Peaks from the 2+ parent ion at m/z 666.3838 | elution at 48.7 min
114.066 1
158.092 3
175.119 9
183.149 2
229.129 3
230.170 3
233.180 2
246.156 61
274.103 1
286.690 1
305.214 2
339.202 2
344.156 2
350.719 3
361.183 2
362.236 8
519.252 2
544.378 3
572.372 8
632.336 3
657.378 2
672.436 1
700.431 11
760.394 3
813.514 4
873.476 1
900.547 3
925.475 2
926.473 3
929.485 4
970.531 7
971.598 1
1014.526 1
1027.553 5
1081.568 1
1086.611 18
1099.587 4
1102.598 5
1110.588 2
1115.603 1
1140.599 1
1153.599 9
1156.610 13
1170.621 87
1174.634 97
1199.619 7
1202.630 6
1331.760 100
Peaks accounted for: 175.119 is y1 | 246.156 is y2 | 361.183 is y3 | 519.252 is y5 | 632.336 is y6 | 760.394 is y7 | 873.476 is y8 | 970.531 is y9 | 362.236 is b1 | 572.372 is b3 | 700.431 is b4 | 813.514 is b5 | 900.547 is b6 | 1086.611 is b8 | 158.092 is y1-NH3 | 229.129 is y2-NH3 | 344.156 is y3-NH3 | 544.378 is a3 | 672.436 is a4 | 657.378 is precursor-H2O++ | 1331.760 is precursor | 274.103 is internal SAD | 339.202 is internal PIQ | 305.214 is cleaved tag
Ranked matches:
1) [TMTpro]-GPIQLSADAR (confidence 99%)
Mods: a TMTpro tag on the N-terminus
Elemental formula: C51[13C]7H99N15[15N]2O18
Calculated monoisotopic mass: 1330.7530 Da
Error: +0.1 ppm
Matched intensity: 50%
Backbone bonds with an ion: 9 of 9
Protein: Microtubule-associated protein 6 (Map6, Q63560)
Residues: 202-211
Order not fixed by the main ion series: none

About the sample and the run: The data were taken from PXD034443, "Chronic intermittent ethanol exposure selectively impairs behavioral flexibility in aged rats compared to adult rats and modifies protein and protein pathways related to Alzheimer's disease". The material is from Rattus norvegicus. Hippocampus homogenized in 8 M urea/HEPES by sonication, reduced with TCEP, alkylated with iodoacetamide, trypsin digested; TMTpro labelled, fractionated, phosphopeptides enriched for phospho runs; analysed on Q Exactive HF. Experimental condition: material: hippocampus; time: aged (70 weeks old at start); tmt mix: ethanol gavage and water gavage rats; fraction: 2. enzyme=trypsin. Spectrometer: Q Exactive HF.